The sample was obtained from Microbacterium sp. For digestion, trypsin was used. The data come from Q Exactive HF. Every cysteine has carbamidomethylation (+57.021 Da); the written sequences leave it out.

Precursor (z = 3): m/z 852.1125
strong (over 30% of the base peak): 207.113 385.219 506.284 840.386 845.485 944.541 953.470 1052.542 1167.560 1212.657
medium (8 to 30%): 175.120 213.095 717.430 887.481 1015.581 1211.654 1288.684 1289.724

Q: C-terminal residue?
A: Arginine, i.e. R.

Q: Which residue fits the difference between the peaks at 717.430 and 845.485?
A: Gap 128.055: glutamine (Q), residue mass 128.059.

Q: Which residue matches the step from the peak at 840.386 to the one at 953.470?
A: The residue matching the gap of 113.084 is leucine or isoleucine (L/I), residue mass 113.084.

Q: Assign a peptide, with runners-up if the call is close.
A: RIDPENDLVDVDGTAVQLDVSKR 99%

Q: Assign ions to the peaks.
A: 840.39 b7; 1167.56 b10; 385.22 b3; 1052.54 b9; 953.47 b8; 845.49 y7; 944.54 y8; 1015.58 y9; 1288.68 y12; 175.12 y1; 717.43 y6

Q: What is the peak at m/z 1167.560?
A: m/z 1167.560 is labelled b10, which refers to the first 10 residues (RIDPENDLVD), charge 1+.

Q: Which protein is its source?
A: rRNA pseudouridine synthase (NMQ05_06835, A0ACD4B9X4, Microbacterium maritypicum), residues 56 to 78; the same sequence is also encoded elsewhere (other genes: 3).

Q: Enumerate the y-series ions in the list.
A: y1, y6, y7, y8, y9 and y12.

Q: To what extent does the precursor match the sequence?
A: Error in ppm: +4.8 (calculated m/z 852.1084).